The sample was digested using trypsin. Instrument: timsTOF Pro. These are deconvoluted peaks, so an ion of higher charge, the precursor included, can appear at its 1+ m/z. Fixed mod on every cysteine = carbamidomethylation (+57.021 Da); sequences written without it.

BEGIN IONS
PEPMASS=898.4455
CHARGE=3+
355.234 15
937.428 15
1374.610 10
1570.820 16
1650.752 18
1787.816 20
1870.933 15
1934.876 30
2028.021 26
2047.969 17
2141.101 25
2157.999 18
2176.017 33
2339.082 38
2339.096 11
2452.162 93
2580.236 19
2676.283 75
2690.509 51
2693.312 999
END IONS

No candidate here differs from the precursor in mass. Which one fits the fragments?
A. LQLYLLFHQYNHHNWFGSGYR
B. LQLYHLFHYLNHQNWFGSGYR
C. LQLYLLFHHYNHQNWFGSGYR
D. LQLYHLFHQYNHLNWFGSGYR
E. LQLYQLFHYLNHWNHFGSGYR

The peptide is LQLYQLFHYLNHWNHFGSGYR (E). Matched b and y ions stand at 7 for A, 5 for B, 5 for C, 5 for D and 13 for E.

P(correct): 0.99
Matched peaks:
ion	m/z
b3	355.234
y8	937.428
y11	1374.610
b12	1570.820
y13	1650.752
y14	1787.816
b14	1870.933
y15	1934.876
y16	2047.969
y17-18	2157.999
y17	2176.017
y18	2339.096
y19	2452.162
y20	2580.236
parent	2693.312